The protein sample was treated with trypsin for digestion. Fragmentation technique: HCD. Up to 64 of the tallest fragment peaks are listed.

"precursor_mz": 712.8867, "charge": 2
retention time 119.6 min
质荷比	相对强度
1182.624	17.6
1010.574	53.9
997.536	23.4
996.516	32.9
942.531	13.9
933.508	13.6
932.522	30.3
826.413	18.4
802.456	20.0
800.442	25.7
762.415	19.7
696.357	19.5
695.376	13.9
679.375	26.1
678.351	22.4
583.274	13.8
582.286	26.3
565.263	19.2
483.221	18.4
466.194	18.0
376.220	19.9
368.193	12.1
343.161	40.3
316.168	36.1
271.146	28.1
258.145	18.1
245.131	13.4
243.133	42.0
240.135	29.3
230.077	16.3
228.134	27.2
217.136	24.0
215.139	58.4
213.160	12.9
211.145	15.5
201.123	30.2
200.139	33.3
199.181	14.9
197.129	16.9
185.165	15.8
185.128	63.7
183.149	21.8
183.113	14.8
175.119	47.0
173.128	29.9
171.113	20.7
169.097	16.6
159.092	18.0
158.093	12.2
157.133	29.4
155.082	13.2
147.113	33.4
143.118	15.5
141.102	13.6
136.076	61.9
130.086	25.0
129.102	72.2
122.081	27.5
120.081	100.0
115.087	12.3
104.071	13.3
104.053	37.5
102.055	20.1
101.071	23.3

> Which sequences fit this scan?
LAMLGIM[+15.9949]GFVSAAK (prob. 0.99)

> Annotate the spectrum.
ion	m/z
M immonium	104.053
F immonium	120.081
y1-18	129.102
y1-17	130.086
y1	147.113
a2	157.133
b2	185.128
y2-18	200.139
y2-17	201.123
VSA-18 internal	240.135
VSA internal	258.145
b3	316.168
y4	376.220
y7	679.375
y8-64	762.415
y8	826.413
y10-64	932.522
y10	996.516

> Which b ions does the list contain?
b2 and b3.

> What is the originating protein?
Chloroplast light harvesting protein (PANT1444_LOCUS8751, A0A7S0EKQ4, Phaeocystis antarctica), residues 243 to 256.

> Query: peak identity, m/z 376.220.
It is y4 at m/z 376.220: the last 4 residues (SAAK), charge 1+.